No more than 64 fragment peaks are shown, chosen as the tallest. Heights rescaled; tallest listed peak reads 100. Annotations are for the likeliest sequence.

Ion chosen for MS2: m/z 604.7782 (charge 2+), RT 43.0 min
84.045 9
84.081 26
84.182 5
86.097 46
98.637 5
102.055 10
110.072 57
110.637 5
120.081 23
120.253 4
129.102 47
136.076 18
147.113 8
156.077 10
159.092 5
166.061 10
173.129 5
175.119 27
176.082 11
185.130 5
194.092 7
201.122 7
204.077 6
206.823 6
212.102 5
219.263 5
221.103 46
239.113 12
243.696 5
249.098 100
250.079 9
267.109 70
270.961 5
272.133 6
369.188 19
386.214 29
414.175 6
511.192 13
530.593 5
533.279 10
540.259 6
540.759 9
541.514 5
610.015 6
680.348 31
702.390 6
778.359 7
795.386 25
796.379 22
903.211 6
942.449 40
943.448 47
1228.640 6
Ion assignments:
y1 +R: 175.119
y3 +PN: 386.214
y4 +F: 533.279
y5 +F: 680.348
y6 +D: 795.386
y7 +F: 942.449
y8++ +H: 540.259
b2 +EH: 267.109
b3 +F: 414.175
y2-NH3: 272.133
y3-NH3: 369.188
y6-NH3: 778.359
b2-H2O: 249.098
b4-H2O: 511.192
a1: 102.055
a2: 239.113
internal-PN: 212.102
immonium E-H2O: 84.045
immonium H: 110.072
immonium F: 120.081
y7 13C: 943.448
Proposed peptide: EHFDFFPNR 0.99
PTMs: none | Molecular formula: C57H73N15O15 | Calculated mass: 1207.5411 Da | Error: +0.7 ppm | Cleavages seen: 7 of 8 | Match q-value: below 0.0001 | Neutral mass: 1207.542 Da

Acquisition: Sample origin: Diaphorina citri. Digested with trypsin. The measurements were made on Q Exactive.